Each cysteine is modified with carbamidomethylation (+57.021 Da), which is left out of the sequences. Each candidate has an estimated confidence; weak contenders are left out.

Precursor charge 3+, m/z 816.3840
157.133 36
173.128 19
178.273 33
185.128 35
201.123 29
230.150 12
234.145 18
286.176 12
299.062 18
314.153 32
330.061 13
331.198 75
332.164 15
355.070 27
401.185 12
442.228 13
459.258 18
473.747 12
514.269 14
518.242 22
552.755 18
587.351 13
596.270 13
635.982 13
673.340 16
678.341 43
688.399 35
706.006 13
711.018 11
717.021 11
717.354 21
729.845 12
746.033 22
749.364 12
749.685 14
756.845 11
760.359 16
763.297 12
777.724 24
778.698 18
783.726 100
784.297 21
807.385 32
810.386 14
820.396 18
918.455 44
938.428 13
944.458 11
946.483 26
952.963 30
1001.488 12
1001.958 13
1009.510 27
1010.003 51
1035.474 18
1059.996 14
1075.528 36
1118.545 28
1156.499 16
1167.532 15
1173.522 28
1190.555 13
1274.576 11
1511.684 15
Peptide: ISMLS(ph)PVKSSFDEEETKQPSK
Match probability: 99%
Could also be: none in contention
Elemental formula: C102H168N25O40PS | Calculated monoisotopic mass: 2446.1339 Da | Matched intensity: 57% | Backbone bonds with an ion: 15 of 20 | Observed mass: 2446.130 Da | Residues the ladder does not order: P6-V7, S9-F11, S20-K21
Peaks accounted for: precursor-H3PO4+++ 783.726, y3 331.198, y18-H3PO4++ iso1 1010.003, y16++ 918.455, y9 1075.528, y6 688.399, b3-H2O 314.153, y17-H3PO4++ 952.963, b2 201.123, y20-H3PO4++ 1118.545, y10-NH3 1173.522, y18-H3PO4++ 1009.510, y8 946.483, a2 173.128, y14++ 820.396, y4 459.258, y20+++ 778.698, y2 234.145, y20++ 1167.532, y13 1511.684, b3 332.164, precursor-H2O+++ 810.386, y19+++ 749.685, b5-H3PO4 514.269, y10 1190.555, y5 587.351, y17++ 1001.958, y18+++ 706.006, y4-NH3 442.228, y8++ 473.747, internal-TK 230.150

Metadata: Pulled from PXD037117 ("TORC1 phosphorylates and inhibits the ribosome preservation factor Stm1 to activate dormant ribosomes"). The study's record names Saccharomyces cerevisiae and Homo sapiens. Cells lysed in guanidine HCl, reduced, alkylated with chloroacetamide, trypsin digested, C18 desalted, Fe(III)-IMAC phosphopeptide enrichment; EASY-nLC 1200 C18 nanoLC, Orbitrap Fusion Lumos DDA with HCD and Orbitrap MS2. Sample conditions: extract: phosphopeptides (Fe(III)-IMAC enrichment). The data come from Orbitrap Fusion Lumos.